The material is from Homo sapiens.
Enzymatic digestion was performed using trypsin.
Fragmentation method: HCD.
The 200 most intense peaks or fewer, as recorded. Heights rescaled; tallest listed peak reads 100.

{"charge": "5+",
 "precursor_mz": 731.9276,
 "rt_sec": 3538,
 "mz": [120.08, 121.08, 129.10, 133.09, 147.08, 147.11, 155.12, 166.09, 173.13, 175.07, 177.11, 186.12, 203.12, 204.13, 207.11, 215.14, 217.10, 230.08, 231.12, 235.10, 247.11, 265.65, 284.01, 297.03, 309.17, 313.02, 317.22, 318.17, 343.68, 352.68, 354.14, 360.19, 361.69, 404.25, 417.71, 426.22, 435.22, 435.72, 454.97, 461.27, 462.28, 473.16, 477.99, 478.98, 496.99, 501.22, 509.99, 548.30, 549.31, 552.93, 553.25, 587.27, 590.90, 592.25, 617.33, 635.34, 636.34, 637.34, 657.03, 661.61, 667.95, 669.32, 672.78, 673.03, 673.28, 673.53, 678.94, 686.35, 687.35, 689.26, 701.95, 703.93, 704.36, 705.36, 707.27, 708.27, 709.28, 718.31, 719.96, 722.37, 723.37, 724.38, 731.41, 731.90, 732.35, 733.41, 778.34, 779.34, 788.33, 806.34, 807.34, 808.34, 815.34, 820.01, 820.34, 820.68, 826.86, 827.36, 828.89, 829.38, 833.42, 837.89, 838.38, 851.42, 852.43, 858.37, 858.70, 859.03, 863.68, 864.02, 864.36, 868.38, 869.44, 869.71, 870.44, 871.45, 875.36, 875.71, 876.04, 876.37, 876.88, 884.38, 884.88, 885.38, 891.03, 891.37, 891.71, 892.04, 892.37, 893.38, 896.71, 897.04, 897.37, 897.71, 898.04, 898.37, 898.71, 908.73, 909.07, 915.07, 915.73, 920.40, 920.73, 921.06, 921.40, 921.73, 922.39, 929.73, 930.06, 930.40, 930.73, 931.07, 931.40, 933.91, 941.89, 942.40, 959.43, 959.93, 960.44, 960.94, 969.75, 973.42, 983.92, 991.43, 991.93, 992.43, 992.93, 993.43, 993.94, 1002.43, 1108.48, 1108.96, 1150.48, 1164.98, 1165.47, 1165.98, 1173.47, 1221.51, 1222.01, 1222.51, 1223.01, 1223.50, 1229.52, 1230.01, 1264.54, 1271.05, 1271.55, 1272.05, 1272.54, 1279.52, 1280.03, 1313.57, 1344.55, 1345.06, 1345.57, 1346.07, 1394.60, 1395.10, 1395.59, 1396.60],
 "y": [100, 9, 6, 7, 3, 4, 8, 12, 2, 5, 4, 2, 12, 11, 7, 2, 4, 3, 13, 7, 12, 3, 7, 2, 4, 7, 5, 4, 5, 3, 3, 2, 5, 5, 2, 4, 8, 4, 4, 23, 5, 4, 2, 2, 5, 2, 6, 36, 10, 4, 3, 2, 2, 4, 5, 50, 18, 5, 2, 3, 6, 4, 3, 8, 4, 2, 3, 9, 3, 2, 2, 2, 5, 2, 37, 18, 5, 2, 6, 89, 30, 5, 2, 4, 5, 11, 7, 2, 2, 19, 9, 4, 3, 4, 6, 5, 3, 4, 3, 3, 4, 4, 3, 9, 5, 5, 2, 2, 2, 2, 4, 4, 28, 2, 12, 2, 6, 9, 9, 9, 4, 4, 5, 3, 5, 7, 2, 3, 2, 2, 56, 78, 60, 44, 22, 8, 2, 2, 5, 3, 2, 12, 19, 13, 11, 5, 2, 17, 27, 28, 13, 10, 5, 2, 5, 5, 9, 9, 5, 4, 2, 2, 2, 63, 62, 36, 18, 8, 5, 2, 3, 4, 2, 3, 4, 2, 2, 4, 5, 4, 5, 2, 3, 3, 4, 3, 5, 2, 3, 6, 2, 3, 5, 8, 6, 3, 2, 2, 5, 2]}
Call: VM(ox)IEEEMKEEMKEDVDPHNGADDVFSSSGSLGK
Match probability: 80%
Competing matches: VMIEEEM(ox)KEEMKEDVDPHNGADDVFSSSGSLGK 15%
These differ only in where the modification sits.
Organism: Homo sapiens
What each peak is (top candidate): 120.08 is imm(F), 121.08 is imm(F) M+1, 129.10 is y1-H2O, 147.08 is int SS-CO, 147.11 is y1, 175.07 is int SS, 186.12 is y2-H2O, 204.13 is y2, 247.11 is b2, 265.65 is y6-H2O++, 309.17 is y7-H2O++, 317.22 is y3, 318.17 is y7++, 352.68 is y8-H2O++, 360.19 is b3, 361.69 is y8++, 404.25 is y4, 426.22 is y9-H2O++, 435.22 is y9++, 435.72 is y9++ M+1, 461.27 is y5, 462.28 is y5 M+1, 501.22 is int IEEE, 548.30 is y6, 549.31 is y6 M+1, 592.25 is int PHNGAD, 617.33 is y7-H2O, 635.34 is y7, 636.34 is y7 M+1, 637.34 is y7 M+2, 704.36 is y8-H2O, 705.36 is y8-H2O M+1, 722.37 is y8, 723.37 is y8 M+1, 724.38 is y8 M+2, 826.86 is b13++, 827.36 is b13++ M+1, 828.89 is y17-H2O++, 829.38 is y17-NH3++, 837.89 is y17++, 838.38 is y17++ M+1, 851.42 is y9-H2O, 852.43 is y9-H2O M+1, 858.37 is b22+++, 858.70 is b22+++ M+1, 859.03 is b22+++ M+2, 869.44 is y9, 870.44 is y9 M+1, 871.45 is y9 M+2, 875.36 is b14-H2O++, 884.38 is b14++, 884.88 is b14++ M+1, 885.38 is b14++ M+2, 896.71 is b23+++, 897.04 is b23+++ M+1, 897.37 is b23+++ M+2, 897.71 is b23+++ M+3, 929.73 is b24+++, 930.06 is b24+++ M+1, 930.40 is b24+++ M+2, 930.73 is b24+++ M+3, 933.91 is b15++, 991.43 is b16++, 991.93 is b16++ M+1, 992.43 is b16++ M+2, 992.93 is b16++ M+3, 1108.48 is b18++, 1229.52 is b21++, 1230.01 is b21++ M+1, 1264.54 is b10, 1344.55 is b23++, 1345.06 is b23++ M+1, 1345.57 is b23++ M+2, 1346.07 is b23++ M+3, 1395.59 is b11, 1396.60 is b11 M+1